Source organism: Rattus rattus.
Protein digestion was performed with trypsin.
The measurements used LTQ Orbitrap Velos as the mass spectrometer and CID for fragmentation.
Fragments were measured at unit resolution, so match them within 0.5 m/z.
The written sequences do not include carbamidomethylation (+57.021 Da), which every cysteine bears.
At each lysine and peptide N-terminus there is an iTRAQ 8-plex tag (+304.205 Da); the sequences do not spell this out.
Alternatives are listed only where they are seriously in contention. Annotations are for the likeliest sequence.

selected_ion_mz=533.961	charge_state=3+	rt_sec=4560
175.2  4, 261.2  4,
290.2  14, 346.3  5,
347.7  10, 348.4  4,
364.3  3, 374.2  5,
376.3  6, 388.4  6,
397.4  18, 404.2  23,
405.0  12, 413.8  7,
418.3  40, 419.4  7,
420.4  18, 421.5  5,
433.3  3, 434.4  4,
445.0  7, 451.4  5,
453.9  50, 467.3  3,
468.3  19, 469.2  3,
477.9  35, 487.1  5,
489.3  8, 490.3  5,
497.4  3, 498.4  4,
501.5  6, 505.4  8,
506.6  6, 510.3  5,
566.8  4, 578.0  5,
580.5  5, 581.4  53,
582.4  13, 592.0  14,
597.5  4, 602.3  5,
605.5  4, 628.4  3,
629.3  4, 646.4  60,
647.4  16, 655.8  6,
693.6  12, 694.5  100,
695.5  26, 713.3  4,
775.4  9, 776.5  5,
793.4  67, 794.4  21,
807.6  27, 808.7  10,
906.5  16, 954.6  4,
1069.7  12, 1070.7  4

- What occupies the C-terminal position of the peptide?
  R (arginine).

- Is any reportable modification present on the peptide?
  Yes, list oxidation on M5.

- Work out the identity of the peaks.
  175.2 (y1 +R) | 290.2 (y2 +D) | 418.3 (y3 +Q) | 646.4 (y5 +DL) | 793.4 (y6 +M(ox)) | 397.4 (y6++) | 906.5 (y7 +L) | 453.9 (y7++) | 510.3 (y8++ +L) | 468.3 (b1 +Y) | 581.4 (b2 +L) | 694.5 (b3 +L) | 807.6 (b4 +L) | 954.6 (b5 +M(ox)) | 477.9 (b5++) | 1069.7 (b6 +D) | 592.0 (b7++ +L) | 628.4 (y5-H2O) | 629.3 (y5-NH3) | 775.4 (y6-H2O) | 419.4 (y3 13C) | 469.2 (b1 13C) | 582.4 (b2 13C) | 647.4 (y5 13C) | 695.5 (b3 13C) | 776.5 (y6-H2O 13C) | 794.4 (y6 13C) | 808.7 (b4 13C) | 1070.7 (b6 13C)

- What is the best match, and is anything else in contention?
  YLLLM(ox)DLQDR (secure)

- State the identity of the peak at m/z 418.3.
  m/z: 418.3 | Ion: y3 | Description: the last 3 residues (QDR), charge 1+

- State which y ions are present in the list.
  y1, y2, y3, y5, y6, y7 and y8.

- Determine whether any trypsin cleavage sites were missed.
  None.